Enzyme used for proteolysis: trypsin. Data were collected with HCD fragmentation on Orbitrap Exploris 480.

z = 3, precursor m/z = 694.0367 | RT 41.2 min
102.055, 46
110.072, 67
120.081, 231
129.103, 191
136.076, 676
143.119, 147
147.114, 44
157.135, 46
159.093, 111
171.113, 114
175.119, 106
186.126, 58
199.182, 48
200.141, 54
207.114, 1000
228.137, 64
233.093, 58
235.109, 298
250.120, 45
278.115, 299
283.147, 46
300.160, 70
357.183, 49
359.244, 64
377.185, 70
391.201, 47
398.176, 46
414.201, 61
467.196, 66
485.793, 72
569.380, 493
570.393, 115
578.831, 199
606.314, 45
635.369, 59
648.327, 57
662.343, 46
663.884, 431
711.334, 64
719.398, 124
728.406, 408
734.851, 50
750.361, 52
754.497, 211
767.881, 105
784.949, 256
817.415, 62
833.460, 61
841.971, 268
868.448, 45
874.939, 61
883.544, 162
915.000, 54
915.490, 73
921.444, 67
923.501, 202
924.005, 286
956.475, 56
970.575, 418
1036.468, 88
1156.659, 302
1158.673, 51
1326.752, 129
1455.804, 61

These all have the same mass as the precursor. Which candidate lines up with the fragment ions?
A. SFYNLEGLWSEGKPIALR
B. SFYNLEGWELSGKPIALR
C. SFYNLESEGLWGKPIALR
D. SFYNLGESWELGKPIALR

Option A. The matched b and y ions number 19 for A, 14 for B, 13 for C and 12 for D.

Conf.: 0.99
Ions assigned: 207.114 a2 | 136.076 immonium Y | 569.380 y5 | 663.884 y12++ | 970.575 y9 | 728.406 y13++ | 1156.659 y10 | 278.115 int YN | 235.109 b2 | 924.005 y16++ isotope | 841.971 y15++ | 784.949 y14++ | 120.081 immonium F | 754.497 y7 | 923.501 y16++ | 578.831 y10++ | 883.544 y8 | 143.119 int GL-CO | 1326.752 y12 | 719.398 y13-H2O++ | 171.113 int GL | 159.093 immonium W | 175.119 y1 | 485.793 y9++ | 300.160 int LEG | 359.244 y3 | 228.137 int NL | 1455.804 y13 | 414.201 int NLEG | 833.460 y15-NH3++ | 635.369 y11++ | 186.126 int GK | 200.141 int NL-CO | 391.201 int YNL | 398.176 b3 | 102.055 immonium E | 250.120 int YN-CO